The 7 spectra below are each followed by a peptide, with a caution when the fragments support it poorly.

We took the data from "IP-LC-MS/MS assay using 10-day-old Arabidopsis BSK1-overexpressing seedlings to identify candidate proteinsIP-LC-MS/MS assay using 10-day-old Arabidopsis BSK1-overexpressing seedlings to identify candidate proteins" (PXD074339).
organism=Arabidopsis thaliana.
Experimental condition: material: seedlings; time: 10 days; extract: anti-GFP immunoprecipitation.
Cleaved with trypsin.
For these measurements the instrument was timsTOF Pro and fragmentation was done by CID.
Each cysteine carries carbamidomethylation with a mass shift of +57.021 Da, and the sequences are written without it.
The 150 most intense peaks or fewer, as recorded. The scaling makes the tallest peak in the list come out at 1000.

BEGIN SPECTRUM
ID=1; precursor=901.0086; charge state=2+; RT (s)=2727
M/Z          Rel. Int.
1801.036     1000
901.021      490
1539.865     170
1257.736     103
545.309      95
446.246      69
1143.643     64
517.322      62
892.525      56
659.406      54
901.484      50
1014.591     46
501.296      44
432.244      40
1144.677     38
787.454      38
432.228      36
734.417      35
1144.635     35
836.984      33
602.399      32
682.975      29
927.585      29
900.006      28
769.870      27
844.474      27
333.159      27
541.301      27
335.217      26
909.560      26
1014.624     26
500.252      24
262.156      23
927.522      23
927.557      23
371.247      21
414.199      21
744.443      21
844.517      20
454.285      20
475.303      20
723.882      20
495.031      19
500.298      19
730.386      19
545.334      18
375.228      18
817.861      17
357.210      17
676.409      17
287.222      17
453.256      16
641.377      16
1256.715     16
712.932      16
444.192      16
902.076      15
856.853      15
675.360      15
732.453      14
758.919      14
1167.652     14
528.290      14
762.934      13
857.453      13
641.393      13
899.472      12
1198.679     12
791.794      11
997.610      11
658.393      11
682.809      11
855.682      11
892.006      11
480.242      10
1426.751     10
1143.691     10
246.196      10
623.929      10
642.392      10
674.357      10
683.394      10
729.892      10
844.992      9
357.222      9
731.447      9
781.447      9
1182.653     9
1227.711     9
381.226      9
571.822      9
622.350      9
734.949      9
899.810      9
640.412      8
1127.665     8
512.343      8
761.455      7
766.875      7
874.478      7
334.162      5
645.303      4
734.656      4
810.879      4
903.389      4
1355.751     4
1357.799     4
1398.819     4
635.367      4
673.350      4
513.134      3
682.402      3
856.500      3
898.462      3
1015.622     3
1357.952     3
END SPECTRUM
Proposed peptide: IFGQVLESPVEKVEVK (prob. 99%)
Peak assignments:
- 357.210: y3-H2O
- 375.228: y3
- 446.246: b4
- 528.290: b5-NH3
- 545.309: b5
- 602.399: y5
- 641.377: b6-NH3
- 658.393: b6
- 731.447: y6
- 787.454: b7
- 844.474: y15^2
- 857.453: b8-NH3
- 874.478: b8
- 892.006: p-H2O^2
- 901.021: p^2
- 909.560: y8-H2O
- 927.557: y8
- 1014.591: y9
- 1143.643: y10
- 1256.715: y11
- 1801.036: p

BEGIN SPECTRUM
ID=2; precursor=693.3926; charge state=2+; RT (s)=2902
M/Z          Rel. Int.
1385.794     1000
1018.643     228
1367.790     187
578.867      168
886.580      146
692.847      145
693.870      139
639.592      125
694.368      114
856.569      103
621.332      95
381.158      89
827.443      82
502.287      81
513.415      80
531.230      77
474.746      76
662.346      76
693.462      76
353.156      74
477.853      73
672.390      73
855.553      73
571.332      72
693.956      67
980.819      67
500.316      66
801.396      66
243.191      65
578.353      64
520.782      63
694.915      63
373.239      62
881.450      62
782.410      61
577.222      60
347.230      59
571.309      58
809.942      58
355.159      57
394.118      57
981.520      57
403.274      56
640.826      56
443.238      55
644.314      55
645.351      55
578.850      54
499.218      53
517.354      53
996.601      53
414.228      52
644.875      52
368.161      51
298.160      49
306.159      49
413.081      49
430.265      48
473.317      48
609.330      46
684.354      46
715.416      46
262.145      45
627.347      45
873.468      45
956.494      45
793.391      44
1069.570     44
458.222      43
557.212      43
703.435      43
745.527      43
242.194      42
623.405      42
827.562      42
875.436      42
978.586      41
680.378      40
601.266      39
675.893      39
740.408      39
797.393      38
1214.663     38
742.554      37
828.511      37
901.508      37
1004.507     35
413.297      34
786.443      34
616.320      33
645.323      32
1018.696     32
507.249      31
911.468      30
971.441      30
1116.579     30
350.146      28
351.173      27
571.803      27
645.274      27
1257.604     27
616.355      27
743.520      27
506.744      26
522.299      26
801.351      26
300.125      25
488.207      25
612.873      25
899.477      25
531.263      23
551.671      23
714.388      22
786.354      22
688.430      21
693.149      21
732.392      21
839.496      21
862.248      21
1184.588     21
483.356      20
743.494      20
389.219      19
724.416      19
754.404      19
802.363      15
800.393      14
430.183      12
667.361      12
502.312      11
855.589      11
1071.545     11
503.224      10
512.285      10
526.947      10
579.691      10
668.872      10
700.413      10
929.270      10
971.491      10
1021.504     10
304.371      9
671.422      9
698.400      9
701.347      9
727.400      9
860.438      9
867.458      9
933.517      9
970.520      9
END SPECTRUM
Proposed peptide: TEHYLGVLGVLGK (prob. 90%)
Peak assignments:
- 350.146: b3-H2O
- 351.173: b6^2
- 368.161: b3
- 473.317: y5
- 531.230: b4
- 578.353: y11^2
- 578.850: y11^2 iso1
- 616.320: a5
- 644.314: b5
- 645.323: b5 iso1
- 701.347: b6
- 800.393: b7
- 855.553: y9
- 970.520: b9
- 1018.643: y10
- 1069.570: b10
- 1385.794: p

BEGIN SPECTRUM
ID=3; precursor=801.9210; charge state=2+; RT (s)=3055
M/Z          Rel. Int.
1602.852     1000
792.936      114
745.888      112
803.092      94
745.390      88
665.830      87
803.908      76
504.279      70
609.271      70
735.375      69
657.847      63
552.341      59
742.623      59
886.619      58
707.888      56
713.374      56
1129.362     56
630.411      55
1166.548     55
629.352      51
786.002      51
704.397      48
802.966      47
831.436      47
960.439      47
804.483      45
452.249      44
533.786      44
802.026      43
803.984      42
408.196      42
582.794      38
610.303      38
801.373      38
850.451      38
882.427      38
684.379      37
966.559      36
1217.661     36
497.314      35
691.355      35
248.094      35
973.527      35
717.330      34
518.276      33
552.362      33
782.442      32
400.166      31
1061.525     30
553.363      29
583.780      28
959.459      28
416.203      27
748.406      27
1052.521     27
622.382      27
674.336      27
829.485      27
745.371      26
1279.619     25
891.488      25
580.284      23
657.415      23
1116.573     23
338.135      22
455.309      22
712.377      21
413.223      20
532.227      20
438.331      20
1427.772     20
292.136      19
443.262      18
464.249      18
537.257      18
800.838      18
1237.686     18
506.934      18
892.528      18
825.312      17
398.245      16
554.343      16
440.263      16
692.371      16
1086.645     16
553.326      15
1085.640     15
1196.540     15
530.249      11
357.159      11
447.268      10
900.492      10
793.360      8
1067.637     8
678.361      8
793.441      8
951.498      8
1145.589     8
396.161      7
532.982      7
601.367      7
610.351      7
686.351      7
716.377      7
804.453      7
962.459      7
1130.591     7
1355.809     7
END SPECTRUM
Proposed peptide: LPLLDCSLCGVTVR (prob. 45%); else IPLLDCSLCGVTVR (prob. 45%)
The I/L forms fit the peaks equally well.
Peak assignments, taking the likeliest candidate:
- 552.341: b5
- 583.780: y10^2
- 674.336: y6-NH3
- 684.379: a6
- 691.355: y6
- 712.377: b6
- 745.371: y13^2
- 804.453: y7
- 891.488: y8
- 1166.548: y10
- 1279.619: y11
- 1602.852: p

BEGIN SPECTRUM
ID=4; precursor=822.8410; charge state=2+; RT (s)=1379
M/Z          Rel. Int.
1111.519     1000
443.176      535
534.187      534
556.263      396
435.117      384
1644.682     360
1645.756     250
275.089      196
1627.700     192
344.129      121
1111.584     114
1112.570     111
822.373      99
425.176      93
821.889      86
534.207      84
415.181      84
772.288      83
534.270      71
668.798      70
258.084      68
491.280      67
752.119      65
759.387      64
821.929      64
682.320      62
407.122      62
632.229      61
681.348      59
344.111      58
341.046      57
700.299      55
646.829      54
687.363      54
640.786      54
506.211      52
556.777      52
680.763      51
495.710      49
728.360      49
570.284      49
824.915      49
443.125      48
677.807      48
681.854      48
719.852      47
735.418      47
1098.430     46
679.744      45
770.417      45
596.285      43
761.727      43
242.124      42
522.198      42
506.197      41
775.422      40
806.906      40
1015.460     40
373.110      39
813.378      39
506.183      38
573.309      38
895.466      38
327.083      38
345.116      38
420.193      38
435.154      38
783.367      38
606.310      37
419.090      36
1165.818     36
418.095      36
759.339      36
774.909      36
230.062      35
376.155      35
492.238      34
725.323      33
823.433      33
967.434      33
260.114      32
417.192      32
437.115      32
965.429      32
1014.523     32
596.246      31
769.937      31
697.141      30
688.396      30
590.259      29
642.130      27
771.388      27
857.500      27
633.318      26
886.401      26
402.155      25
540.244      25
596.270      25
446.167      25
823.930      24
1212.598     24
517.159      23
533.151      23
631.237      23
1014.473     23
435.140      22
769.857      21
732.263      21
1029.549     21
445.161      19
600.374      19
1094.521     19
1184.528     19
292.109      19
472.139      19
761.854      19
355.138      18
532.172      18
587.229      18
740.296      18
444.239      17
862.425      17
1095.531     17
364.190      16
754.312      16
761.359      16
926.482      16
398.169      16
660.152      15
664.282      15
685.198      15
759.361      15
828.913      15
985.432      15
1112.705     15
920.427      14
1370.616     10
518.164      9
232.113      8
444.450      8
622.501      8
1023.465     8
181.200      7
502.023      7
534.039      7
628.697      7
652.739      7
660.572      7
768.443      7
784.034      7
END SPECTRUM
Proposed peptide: CNCVPPGTYGNYDK (prob. 90%)
Peak assignments:
- 407.122: a3
- 435.117: b3
- 517.159: b4-NH3
- 518.164: b4-NH3 iso1
- 534.187: b4
- 556.263: y10^2
- 590.259: int(PGTYGN)
- 596.270: y5
- 631.237: b5
- 759.339: y6
- 1014.473: y9
- 1111.519: y10
- 1370.616: y12

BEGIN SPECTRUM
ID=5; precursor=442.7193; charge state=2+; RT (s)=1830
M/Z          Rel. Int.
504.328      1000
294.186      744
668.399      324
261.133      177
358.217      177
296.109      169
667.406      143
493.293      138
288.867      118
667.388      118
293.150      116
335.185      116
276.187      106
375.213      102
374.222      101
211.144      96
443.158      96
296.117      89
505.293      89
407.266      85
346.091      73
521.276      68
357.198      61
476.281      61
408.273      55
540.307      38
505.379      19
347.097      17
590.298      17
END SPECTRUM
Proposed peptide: GCYPIFK (prob. 95%)
Peak assignments:
- 211.144: int(PI)
- 294.186: y2
- 407.266: y3
- 504.328: y4
- 521.276: int(YPIF)
- 667.388: y5

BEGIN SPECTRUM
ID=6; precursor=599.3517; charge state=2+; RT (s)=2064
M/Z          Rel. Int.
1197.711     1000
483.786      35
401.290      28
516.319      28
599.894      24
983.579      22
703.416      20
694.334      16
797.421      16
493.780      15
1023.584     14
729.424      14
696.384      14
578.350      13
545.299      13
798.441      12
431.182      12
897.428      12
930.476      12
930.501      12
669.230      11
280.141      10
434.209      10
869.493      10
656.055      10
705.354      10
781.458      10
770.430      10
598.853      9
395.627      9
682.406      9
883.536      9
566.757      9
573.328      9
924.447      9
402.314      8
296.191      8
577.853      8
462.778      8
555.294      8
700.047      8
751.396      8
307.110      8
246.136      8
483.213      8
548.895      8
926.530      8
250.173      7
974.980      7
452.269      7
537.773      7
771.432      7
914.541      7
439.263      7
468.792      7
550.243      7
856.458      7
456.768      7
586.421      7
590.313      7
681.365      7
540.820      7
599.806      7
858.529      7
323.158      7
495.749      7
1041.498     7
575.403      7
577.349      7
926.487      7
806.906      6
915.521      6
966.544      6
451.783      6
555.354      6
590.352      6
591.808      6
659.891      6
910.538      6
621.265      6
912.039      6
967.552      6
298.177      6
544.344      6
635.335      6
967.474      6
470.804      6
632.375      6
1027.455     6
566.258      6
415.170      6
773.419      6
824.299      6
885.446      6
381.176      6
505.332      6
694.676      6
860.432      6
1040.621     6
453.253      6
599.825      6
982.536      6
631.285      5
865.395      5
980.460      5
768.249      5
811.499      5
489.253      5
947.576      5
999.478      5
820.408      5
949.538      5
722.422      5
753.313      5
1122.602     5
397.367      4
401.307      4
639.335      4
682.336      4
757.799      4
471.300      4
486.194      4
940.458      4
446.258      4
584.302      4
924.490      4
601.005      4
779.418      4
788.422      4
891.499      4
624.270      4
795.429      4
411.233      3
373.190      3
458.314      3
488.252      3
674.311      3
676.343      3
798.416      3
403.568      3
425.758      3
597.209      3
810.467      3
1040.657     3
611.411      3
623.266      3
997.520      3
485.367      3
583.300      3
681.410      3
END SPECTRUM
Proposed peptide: TLPVRDDLLR (prob. 90%)
Peak assignments:
- 401.290: y3
- 516.319: y4
- 590.352: p-H2O^2
- 770.430: y6-NH3
- 771.432: y6-NH3 iso1
- 779.418: b7-H2O
- 797.421: b7
- 869.493: y7-NH3
- 966.544: y8-NH3
- 967.552: y8-NH3 iso1
- 983.579: y8
- 1023.584: b9
- 1197.711: p

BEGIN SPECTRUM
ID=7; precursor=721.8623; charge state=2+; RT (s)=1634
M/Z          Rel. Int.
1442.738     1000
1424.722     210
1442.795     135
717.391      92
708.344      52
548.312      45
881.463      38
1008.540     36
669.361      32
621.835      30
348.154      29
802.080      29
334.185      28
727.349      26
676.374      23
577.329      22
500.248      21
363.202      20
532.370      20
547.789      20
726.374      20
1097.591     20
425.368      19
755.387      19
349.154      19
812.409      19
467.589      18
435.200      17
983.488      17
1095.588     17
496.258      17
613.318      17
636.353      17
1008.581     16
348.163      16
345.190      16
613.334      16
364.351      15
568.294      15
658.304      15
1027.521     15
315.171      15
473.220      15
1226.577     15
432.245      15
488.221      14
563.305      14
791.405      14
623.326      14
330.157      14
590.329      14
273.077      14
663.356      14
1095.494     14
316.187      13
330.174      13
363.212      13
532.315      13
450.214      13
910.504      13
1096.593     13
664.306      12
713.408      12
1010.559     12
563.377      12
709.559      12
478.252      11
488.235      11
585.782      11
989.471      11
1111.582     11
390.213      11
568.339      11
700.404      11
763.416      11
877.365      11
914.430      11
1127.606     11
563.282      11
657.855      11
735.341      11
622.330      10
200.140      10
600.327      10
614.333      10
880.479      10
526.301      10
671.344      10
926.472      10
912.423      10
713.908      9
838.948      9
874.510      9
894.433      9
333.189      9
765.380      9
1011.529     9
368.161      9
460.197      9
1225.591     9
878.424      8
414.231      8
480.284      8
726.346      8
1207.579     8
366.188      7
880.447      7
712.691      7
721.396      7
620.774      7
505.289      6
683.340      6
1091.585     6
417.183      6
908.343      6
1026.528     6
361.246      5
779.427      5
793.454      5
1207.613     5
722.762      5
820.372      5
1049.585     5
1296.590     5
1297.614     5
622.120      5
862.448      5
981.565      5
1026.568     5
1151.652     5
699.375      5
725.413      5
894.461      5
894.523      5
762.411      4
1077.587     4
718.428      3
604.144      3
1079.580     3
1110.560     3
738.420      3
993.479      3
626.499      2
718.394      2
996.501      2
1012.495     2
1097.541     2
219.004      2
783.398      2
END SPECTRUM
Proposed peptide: EAFSKYGEVVDAK (prob. 90%)
Peak assignments:
- 200.140: y2-H2O
- 315.171: y3-H2O
- 348.154: b3
- 414.231: y4-H2O
- 417.183: b4-H2O
- 432.245: y4
- 496.258: y9-NH3^2
- 563.282: b5
- 613.318: y11-NH3^2
- 621.835: y11^2
- 699.375: y7-H2O
- 708.344: b6-H2O
- 717.391: y7
- 718.394: y7 iso1
- 726.346: b6
- 862.448: y8-H2O
- 880.447: y8
- 912.423: b8
- 993.479: b9-H2O
- 1008.540: y9
- 1095.588: y10
- 1096.593: y10 iso1
- 1110.560: b10
- 1207.579: b11-H2O
- 1225.591: b11
- 1296.590: b12